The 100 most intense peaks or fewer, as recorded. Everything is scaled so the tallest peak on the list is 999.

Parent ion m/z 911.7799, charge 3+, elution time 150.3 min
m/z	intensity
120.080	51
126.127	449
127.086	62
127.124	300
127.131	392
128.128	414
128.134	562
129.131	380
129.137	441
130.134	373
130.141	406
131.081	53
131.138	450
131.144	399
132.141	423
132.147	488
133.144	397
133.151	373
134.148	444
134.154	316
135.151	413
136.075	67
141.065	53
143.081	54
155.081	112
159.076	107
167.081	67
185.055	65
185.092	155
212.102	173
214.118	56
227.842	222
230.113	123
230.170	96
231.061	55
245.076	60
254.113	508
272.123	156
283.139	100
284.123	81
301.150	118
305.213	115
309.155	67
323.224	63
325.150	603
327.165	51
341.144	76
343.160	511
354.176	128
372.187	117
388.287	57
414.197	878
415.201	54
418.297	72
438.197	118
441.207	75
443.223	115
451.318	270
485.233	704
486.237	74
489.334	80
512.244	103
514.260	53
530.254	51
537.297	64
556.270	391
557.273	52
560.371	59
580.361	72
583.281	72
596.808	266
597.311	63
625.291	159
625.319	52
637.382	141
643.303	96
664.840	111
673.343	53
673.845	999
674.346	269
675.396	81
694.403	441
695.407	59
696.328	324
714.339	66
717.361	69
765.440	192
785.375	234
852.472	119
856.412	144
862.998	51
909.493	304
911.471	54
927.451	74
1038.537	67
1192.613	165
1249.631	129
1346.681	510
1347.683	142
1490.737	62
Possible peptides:
* [+42.0106]-AASAAAASAAAASAASGSPGPGEGSAGGEK[+304.2071] 0.99
PTMs: acetylation on the N-terminus and a TMTpro tag on K30 | Theoretical neutral mass: 2732.3174 Da | Share of listed intensity explained: 90% | Backbone bonds with an ion: 24 of 29 | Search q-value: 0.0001 | Organism: Homo sapiens | Neutral mass: 2732.318 Da | Stretches of unproven order: A1-A2, S13-S16, P21-G22
What each peak is: 126.127 is reporter, 127.086 is PG-CO internal, 127.124 is reporter, 127.131 is reporter, 128.128 is reporter, 128.134 is reporter, 129.131 is reporter, 129.137 is reporter, 130.134 is reporter, 130.141 is reporter, 131.081 is AS-CO internal, 131.138 is reporter, 131.144 is reporter, 132.141 is reporter, 132.147 is reporter, 133.144 is reporter, 133.151 is reporter, 134.148 is reporter, 134.154 is reporter, 135.151 is reporter, 141.065 is AS-H2O internal, 143.081 is AA internal, 155.081 is PG internal, 159.076 is AS internal, 167.081 is b2-H2O, 185.092 is b2, 212.102 is GPG internal, 214.118 is AAA internal, 230.113 is ASA internal, 254.113 is b3-H2O, 272.123 is b3, 284.123 is PGE internal, 301.150 is ASAA internal, 305.213 is intact tag, 309.155 is PGPG internal, 325.150 is b4-H2O, 341.144 is GPGE internal, 343.160 is b4, 414.197 is b5, 415.201 is b5 isotope, 438.197 is PGPGE internal, 451.318 is y1, 485.233 is b6, 486.237 is b6 isotope, 556.270 is b7, 557.273 is b7 isotope, 580.361 is y2, 596.808 is y10++, 597.311 is y10++ isotope, 625.291 is b8-H2O, 625.319 is y11++, 637.382 is y3, 643.303 is b8, 664.840 is y12-H2O++, 673.845 is y12++, 674.346 is y12++ isotope, 694.403 is y4, 695.407 is y4 isotope, 696.328 is b9-H2O, 714.339 is b9, 717.361 is y13++, 765.440 is y5, 785.375 is b10, 852.472 is y6, 856.412 is b11, 909.493 is y7, 927.451 is b12, 1038.537 is y8, 1192.613 is y10, 1249.631 is y11, 1346.681 is y12, 1347.683 is y12 isotope, 1490.737 is y14

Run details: Sample source (organism): Homo sapiens. The sample: method: TMTpro 18-plex, Orbitrap HCD MS2. The protein sample was treated with trypsin for digestion. The data were collected using HCD fragmentation.